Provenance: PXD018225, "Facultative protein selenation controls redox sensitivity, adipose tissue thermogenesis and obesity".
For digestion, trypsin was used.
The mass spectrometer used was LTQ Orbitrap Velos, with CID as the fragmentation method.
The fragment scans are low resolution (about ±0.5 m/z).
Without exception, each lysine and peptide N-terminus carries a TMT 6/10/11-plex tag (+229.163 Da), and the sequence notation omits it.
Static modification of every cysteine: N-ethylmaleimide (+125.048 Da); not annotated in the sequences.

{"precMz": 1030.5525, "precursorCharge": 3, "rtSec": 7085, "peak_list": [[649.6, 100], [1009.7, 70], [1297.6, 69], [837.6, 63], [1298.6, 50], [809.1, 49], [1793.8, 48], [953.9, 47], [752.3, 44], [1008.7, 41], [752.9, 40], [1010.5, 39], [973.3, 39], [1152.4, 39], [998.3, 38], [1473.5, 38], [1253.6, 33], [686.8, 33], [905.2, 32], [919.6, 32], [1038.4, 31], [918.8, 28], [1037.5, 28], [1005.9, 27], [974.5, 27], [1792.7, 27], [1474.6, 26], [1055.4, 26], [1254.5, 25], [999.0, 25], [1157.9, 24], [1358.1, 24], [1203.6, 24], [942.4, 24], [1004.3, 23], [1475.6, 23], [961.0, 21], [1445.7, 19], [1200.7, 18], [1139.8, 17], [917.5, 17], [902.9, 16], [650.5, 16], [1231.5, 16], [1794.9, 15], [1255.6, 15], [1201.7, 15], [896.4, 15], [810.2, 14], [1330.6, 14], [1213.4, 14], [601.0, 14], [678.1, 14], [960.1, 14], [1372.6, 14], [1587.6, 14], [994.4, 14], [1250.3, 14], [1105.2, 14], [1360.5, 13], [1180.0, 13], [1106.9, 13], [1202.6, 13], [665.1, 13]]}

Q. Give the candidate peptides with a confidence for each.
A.
1. CLQSGVLFQDEAFPPVSHSLGFK - secure

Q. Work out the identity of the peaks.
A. 649.6 is y10++, 1297.6 is y10, 1298.6 is y10 M+1, 1152.4 is y19++, 1037.5 is b7-H2O, 1792.7 is b13, 1358.1 is b22++, 942.4 is b6, 1004.3 is y7, 1445.7 is b10, 1200.7 is y9, 917.5 is y6, 1201.7 is y9 M+1, 1330.6 is b9, 601.0 is y9++, 994.4 is b15++

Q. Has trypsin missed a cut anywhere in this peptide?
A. None present.

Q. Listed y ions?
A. y6, y7, y9, y10 and y19.